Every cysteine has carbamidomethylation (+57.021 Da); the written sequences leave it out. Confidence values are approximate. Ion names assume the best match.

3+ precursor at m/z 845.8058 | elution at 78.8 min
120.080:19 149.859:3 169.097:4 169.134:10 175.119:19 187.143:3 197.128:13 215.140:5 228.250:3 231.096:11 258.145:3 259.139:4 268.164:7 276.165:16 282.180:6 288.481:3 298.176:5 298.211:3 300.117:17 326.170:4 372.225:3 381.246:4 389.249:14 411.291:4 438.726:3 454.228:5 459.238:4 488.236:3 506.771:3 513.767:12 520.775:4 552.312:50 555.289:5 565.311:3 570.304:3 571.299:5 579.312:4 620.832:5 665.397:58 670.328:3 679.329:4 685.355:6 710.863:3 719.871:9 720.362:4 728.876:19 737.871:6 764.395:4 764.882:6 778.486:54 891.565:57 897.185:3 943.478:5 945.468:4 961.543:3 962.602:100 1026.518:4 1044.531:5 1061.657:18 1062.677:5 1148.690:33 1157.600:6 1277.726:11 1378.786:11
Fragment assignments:
* 175.119 = y1 +R
* 276.165 = y2 +T
* 389.249 = y3 +L
* 552.312 = y4 +Y
* 665.397 = y5 +L
* 778.486 = y6 +L
* 891.565 = y7 +I
* 962.602 = y8 +A
* 1061.657 = y9 +V
* 1148.690 = y10 +S
* 1277.726 = y11 +E
* 1378.786 = y12 +T
* 197.128 = b2 +VP
* 268.164 = b3 +A
* 381.246 = b4 +L
* 943.478 = b9
* 1044.531 = b10 +T
* 1157.600 = b11 +L
* 579.312 = b11++
* 737.871 = b14++ +TES
* 259.139 = y2-NH3
* 372.225 = y3-NH3
* 1026.518 = b10-H2O
* 513.767 = b10-H2O++
* 570.304 = b11-H2O++
* 620.832 = b12-H2O++
* 685.355 = b13-H2O++
* 728.876 = b14-H2O++
* 169.134 = a2
* 169.097 = internal PA
* 187.143 = internal TL-CO
* 215.140 = internal TL
* 231.096 = internal TE
* 258.145 = internal SVA
* 282.180 = internal PAL
* 298.211 = internal AIL
* 120.080 = Imm-F
First choice: VPALKDGDFTLTESVAILLYLTR
How sure: 99%
Molecular formula: C117H191N27O35 | Calculated mass: 2534.3996 Da | Precursor mass error: -1.6 ppm | Intensity explained: 83% | Bonds covered: 17 of 22 | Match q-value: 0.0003 | Species: Homo sapiens | Residues whose order the peaks leave open: V1-P2, K5-F9

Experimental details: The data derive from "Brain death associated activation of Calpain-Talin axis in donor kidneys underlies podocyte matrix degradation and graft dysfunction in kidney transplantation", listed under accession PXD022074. Derived from Homo sapiens. Conditions of this sample: run type: fraction series; material: kidney cortex biopsy, pooled; fraction: gel slice 19. Peptides were generated by digestion with trypsin. Data were collected on Q Exactive HF.